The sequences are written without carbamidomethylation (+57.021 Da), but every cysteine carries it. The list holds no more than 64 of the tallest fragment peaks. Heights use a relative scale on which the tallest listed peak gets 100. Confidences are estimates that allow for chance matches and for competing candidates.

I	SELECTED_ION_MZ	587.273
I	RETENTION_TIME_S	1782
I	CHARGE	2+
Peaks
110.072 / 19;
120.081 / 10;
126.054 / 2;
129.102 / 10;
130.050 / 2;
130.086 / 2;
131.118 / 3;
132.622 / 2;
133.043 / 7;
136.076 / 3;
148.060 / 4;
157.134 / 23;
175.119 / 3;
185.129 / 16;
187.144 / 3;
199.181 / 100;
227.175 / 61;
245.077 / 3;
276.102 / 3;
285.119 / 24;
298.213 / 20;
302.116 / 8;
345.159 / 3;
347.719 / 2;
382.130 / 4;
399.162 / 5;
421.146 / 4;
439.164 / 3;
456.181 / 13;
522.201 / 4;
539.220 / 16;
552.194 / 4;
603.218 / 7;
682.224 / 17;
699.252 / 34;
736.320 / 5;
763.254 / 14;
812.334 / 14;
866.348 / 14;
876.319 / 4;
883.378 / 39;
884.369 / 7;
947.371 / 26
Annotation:
* 148.060 = y1+ +E
* 285.119 = y2+ +H
* 399.162 = y3+ +N
* 456.181 = y4+ +G
* 603.218 = y5+ +M[+15.9949]
* 302.116 = y5++
* 763.254 = y6+ +C
* 382.130 = y6++
* 876.319 = y7+ +L
* 947.371 = y8+ +A
* 227.175 = b2+ +IL
* 298.213 = b3+ +A
* 130.050 = y1-H2O+
* 439.164 = y4-NH3+
* 539.220 = y5-CH4SO+
* 699.252 = y6-CH4SO+
* 812.334 = y7-CH4SO+
* 883.378 = y8-CH4SO+
* 199.181 = a2+
* 157.134 = internal LA-CO
* 185.129 = internal LA
* 345.159 = internal ALC
* 110.072 = imm(H)
* 133.043 = imm(C(cam))
Putative IDs:
1. ILALCM[+15.9949]GNHE: confident
Modified residues: oxidation on M6
Elemental formula: C48H80N14O16S2
Calculated monoisotopic mass: 1172.5318 Da
Intensity explained: 82%
Measured neutral mass: 1172.531 Da
Specificity: one end was not made by the enzyme

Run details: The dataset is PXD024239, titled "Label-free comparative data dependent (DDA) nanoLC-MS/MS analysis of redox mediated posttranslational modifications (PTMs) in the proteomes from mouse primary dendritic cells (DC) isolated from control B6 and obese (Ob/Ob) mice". Species sampled: Mus musculus. enzyme=trypsin. These spectra were measured on Q Exactive HF.